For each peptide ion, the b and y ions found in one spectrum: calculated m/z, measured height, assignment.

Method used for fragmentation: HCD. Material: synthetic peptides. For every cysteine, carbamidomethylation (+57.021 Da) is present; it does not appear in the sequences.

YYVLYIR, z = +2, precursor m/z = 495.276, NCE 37
663.419 100% y5
564.350 55% y4
826.482 30% y6
175.119 27% y1
451.266 24% y3
327.134 23% b2
288.203 7% y2
426.202 1% b3
539.286 1% b4

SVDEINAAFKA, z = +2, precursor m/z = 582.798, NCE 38
187.108 100% b2
218.150 66% y2
978.489 53% y9
365.218 45% y3
302.135 43% b3
621.336 36% y6
436.255 28% y4
734.420 23% y7
507.293 19% y5
431.177 16% b4
863.462 11% y8
254.150 2% y5²⁺

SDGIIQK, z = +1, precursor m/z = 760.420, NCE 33
373.172 100% b4
260.088 78% b3
388.255 57% y3
275.171 55% y2
558.361 31% y5
486.256 21% b5
147.113 12% y1
203.066 7% b2
614.314 7% b6
501.340 3% y4

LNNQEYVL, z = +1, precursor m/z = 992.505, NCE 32
599.278 100% b5
228.134 97% b2
470.236 83% b4
342.177 80% b3
762.342 24% b6
861.410 20% b7

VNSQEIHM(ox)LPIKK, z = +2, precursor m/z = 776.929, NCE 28
485.345 100% y4
670.374 91% y11²⁺
1068.514 85% b9
882.523 82% y7
1278.651 73% b11
727.395 67% y12²⁺
275.208 58% y2
995.607 45% y8
955.430 42% b8
214.119 36% b2
808.395 33% b7
598.429 30% y5
1339.740 30% y11
147.113 27% y1
558.252 21% b5
301.151 18% b3
671.336 18% b6
1124.650 18% y9

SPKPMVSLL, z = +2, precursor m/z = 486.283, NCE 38
132.102 100% y1
727.381 93% b7
640.349 66% b6
313.187 58% b3
541.280 49% b5
245.186 39% y2
185.092 28% b2
840.465 18% b8
364.194 12% b7²⁺
394.241 10% y7²⁺
410.240 5% b4
320.678 3% b6²⁺
271.144 2% b5²⁺

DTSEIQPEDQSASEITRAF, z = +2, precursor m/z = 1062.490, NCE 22
1450.681 100% y13
546.241 99% b5
674.299 99% b6
433.157 73% b4
789.873 38% y14²⁺
979.951 34% b18²⁺
494.272 27% y4
725.844 24% y13²⁺
944.432 24% b17²⁺
846.415 23% y15²⁺
823.431 19% y7
981.500 17% y9
954.453 16% y17²⁺
607.356 14% y5
393.224 12% y3
1109.559 12% y10
1578.740 11% y14
894.468 10% y8
736.399 8% y6
910.937 8% y16²⁺
1224.585 8% y11
217.082 7% b2
1143.480 6% b10
900.395 5% b8
1301.549 4% b12

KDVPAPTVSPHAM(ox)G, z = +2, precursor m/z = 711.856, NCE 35
343.198 100% b3
528.224 68% y5
244.129 49% b2
912.424 40% y9
1080.514 38% y11
456.716 37% y9²⁺
615.255 24% y6
431.171 21% y4
565.304 18% b11²⁺
511.287 16% b5
294.112 14% y3
223.075 9% y2
983.461 9% y10
714.324 8% y7
600.822 7% b12²⁺
815.372 7% y8
540.761 6% y11²⁺
895.488 6% b9
440.250 4% b4
590.295 4% y12²⁺
808.456 4% b8
1129.600 4% b11
674.340 3% b13²⁺
709.388 2% b7
992.541 2% b10
1294.610 2% y13
355.198 1% b7²⁺
496.774 1% b10²⁺
1179.583 1% y12

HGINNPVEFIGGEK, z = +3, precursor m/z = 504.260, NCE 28
536.258 100% b5
779.393 70% y7
650.351 18% y6
390.198 16% y4
317.159 14% b6²⁺
488.261 10% y9²⁺
503.282 9% y5
422.215 8% b4
878.462 7% y8
268.632 5% b5²⁺
147.113 4% y1
308.172 3% b3
366.693 3% b7²⁺
732.379 3% b7
861.421 3% b8
195.088 2% b2
333.177 2% y3
633.310 2% b6
975.515 2% y9
431.214 1% b8²⁺
1008.490 1% b9

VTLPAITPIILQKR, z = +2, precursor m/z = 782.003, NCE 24
625.403 100% y11²⁺
681.945 22% y12²⁺
867.577 20% y7
1249.799 20% y11
968.625 19% y8
1081.709 5% y9
482.297 4% b5
595.381 4% b6
201.123 3% b2
732.469 3% y13²⁺
1152.746 3% y10
175.119 1% y1
541.358 1% y9²⁺
544.357 1% y4
696.429 1% b7

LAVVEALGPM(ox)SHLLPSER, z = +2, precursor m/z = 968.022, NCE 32
488.246 100% y4
1239.615 61% y11
284.197 35% b3
583.345 32% b6
185.128 31% b2
601.330 27% y5
175.119 21% y1
1182.594 21% y10
591.800 18% y10²⁺
676.853 16% y12²⁺
714.414 15% y6
1352.699 13% y12
938.505 12% y8
1423.736 11% y13
383.265 10% b4
512.308 10% b5
851.473 10% y7
391.194 8% y3
696.429 8% b7
712.372 8% y13²⁺
826.427 8% y15²⁺
1544.850 8% b15
620.311 7% y11²⁺